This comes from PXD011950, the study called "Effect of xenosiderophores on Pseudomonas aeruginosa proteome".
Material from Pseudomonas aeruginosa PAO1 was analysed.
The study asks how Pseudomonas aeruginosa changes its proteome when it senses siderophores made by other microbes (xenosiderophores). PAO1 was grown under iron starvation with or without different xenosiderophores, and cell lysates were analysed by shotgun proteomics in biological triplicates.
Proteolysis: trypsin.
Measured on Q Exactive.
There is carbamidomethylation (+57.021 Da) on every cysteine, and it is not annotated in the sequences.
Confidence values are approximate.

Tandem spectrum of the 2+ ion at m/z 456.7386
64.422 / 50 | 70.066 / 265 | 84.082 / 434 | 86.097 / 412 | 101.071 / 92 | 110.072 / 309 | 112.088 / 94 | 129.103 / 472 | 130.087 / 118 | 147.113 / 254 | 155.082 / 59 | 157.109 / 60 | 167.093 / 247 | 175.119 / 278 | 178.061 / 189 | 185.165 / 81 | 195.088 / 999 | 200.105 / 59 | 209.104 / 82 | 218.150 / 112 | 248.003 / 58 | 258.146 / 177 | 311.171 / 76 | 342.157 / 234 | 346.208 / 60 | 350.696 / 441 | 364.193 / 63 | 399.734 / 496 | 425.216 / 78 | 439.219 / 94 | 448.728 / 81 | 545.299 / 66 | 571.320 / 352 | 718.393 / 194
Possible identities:
1. GHFPQQAK (prob. 0.99)
Monoisotopic mass: 911.4613 Da; Mass error: +1.4 ppm; Share of listed intensity explained: 60%; Bonds covered: 5 of 7; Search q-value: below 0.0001; From protein: Type VI secretion system baseplate component TssK1 (tssK1, Q9I753); Location: 360-367; Taxon: Pseudomonas aeruginosa; Observed mass: 911.463 Da; Order not fixed by the main ion series: G1-H2, P4-Q5
Interpreted peaks: imm(P) at 70.07 | imm(K-NH3) at 84.08 | imm(Q) at 101.07 | imm(H) at 110.07 | y1-H2O at 129.10 | y1-NH3 at 130.09 | y1 at 147.11 | a2 at 167.09 | b2 at 195.09 | internal QA at 200.11 | y2 at 218.15 | b3 at 342.16 | y3 at 346.21 | internal PQQA at 425.22 | y5 at 571.32 | y6 at 718.39